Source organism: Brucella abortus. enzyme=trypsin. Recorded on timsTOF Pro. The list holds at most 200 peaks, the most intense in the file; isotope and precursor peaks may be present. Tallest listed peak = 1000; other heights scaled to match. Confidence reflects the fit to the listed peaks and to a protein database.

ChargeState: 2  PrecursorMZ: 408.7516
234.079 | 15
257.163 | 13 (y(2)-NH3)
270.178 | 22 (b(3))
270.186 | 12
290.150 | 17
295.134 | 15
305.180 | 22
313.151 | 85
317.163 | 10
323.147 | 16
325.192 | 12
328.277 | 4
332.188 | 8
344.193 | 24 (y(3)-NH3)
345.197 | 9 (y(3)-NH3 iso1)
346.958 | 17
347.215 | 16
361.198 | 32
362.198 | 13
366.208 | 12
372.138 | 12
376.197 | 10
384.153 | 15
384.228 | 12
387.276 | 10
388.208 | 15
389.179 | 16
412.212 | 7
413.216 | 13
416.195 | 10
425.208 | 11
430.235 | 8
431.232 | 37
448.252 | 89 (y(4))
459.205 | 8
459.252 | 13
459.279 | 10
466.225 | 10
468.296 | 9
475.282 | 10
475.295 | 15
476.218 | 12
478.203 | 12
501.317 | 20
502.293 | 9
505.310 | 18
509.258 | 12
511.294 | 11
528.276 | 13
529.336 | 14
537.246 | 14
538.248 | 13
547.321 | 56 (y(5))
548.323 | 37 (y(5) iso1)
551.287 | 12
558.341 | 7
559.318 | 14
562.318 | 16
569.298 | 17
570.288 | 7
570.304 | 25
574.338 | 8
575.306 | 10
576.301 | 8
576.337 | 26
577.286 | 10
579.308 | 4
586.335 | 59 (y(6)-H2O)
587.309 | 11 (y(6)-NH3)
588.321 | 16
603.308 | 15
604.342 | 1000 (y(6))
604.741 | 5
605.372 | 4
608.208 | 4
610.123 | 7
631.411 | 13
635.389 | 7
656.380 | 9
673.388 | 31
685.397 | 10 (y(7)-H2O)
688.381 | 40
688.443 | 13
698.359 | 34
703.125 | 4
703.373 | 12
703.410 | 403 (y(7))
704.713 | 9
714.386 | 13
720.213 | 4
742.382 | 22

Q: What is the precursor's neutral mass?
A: Neutral mass = 2 × (m/z − 1.00728) = 815.489 Da.

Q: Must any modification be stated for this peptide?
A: No, nothing to report.

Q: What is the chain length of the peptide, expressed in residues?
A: Length: 8 residues.

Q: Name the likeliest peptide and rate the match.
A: IVGVSSVR (prob. 0.99)

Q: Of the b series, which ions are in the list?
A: b3.

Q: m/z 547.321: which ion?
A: The peak at m/z 547.321 is y(5): the last 5 residues (VSSVR), charge 1+.

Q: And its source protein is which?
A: Glycosyl transferase WboA (wboA, Q57DE6), residues 251 to 258.

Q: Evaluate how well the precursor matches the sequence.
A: The m/z should be 408.7505 in theory, so the error is +2.6 ppm.